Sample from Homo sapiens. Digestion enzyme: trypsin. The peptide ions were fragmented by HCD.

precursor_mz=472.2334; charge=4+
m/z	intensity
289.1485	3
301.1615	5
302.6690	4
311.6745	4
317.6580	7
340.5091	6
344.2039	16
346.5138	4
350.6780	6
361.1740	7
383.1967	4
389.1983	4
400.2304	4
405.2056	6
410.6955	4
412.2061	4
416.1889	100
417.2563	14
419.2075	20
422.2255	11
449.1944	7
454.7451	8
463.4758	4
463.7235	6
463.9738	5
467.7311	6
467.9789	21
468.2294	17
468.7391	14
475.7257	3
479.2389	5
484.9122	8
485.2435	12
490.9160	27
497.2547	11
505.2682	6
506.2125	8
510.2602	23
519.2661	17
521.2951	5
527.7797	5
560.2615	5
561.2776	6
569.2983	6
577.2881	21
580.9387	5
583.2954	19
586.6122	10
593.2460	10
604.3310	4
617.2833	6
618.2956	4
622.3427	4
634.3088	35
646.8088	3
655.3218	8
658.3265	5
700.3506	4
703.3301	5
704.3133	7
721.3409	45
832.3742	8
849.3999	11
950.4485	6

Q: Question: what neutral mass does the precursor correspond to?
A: First m/z − 1.00728, then × 4: 1884.904 Da.

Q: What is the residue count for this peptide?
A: Its length is 16 residues.

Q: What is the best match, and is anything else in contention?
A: SGRDQRHVTQSGC[Carbamidomethyl]NRK - very strong

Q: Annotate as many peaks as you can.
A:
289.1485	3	y4++
301.1615	5	b3
302.6690	4	?
311.6745	4	?
317.6580	7	y5++
340.5091	6	?
344.2039	16	?
346.5138	4	b9+++
350.6780	6	b6++
361.1740	7	y6++
383.1967	4	?
389.1983	4	b10+++
400.2304	4	y3-NH3
405.2056	6	?
410.6955	4	b7-NH3++
412.2061	4	?
416.1889	100	b4
417.2563	14	y3
419.2075	20	b7++
422.2255	11	int QRH
449.1944	7	?
454.7451	8	?
463.4758	4	?
463.7235	6	?
463.9738	5	?
467.7311	6	p-H2O++++
467.9789	21	p-NH3++++
468.2294	17	p-NH3++++ isotope
468.7391	14	b8++
475.7257	3	y8++
479.2389	5	?
484.9122	8	?
485.2435	12	?
490.9160	27	y12+++
497.2547	11	?
505.2682	6	?
506.2125	8	?
510.2602	23	b9-H2O++
519.2661	17	b9++
521.2951	5	int QRHV
527.7797	5	?
560.2615	5	y4-NH3
561.2776	6	?
569.2983	6	?
577.2881	21	y4
580.9387	5	?
583.2954	19	b10++
586.6122	10	?
593.2460	10	?
604.3310	4	?
617.2833	6	y5-NH3
618.2956	4	b11-NH3++
622.3427	4	?
634.3088	35	y5
646.8088	3	b12-NH3++
655.3218	8	b12++
658.3265	5	?
700.3506	4	b6
703.3301	5	y6-H2O
704.3133	7	y6-NH3
721.3409	45	y6
832.3742	8	y7-NH3
849.3999	11	y7
950.4485	6	y8